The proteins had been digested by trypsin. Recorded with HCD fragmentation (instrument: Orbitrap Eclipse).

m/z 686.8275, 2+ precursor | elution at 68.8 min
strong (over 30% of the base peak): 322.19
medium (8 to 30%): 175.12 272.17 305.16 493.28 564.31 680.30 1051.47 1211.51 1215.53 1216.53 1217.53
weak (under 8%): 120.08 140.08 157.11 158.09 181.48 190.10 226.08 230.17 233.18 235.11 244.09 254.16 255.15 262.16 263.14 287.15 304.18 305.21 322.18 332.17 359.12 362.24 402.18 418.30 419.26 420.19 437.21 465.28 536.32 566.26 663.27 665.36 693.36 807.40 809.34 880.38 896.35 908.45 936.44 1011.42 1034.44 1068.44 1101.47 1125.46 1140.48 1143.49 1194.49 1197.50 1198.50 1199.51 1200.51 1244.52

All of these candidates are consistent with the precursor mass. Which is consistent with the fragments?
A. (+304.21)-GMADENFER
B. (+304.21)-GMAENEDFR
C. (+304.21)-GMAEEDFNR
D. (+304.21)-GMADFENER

(+304.21)-GMAENEDFR, choice B. b and y ions that find a matching peak: 7 for A, 15 for B, 9 for C and 7 for D.

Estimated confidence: 0.99
Fragment annotation: 175.12 is y1; 322.19 is y2; 437.21 is y3; 566.26 is y4; 680.30 is y5; 809.34 is y6; 880.38 is y7; 1011.42 is y8; 362.24 is b1; 493.28 is b2; 564.31 is b3; 693.36 is b4; 807.40 is b5; 936.44 is b6; 1051.47 is b7; 157.11 is y1-H2O; 158.09 is y1-NH3; 304.18 is y2-H2O; 305.16 is y2-NH3; 420.19 is y3-NH3; 663.27 is y5-NH3; 1034.44 is b7-NH3; 465.28 is a2; 536.32 is a3; 665.36 is a4; 908.45 is a6; 226.08 is internal-EN-H2O; 244.09 is internal-EN; 359.12 is internal-NED; 120.08 is F immonium; 305.21 is tag ion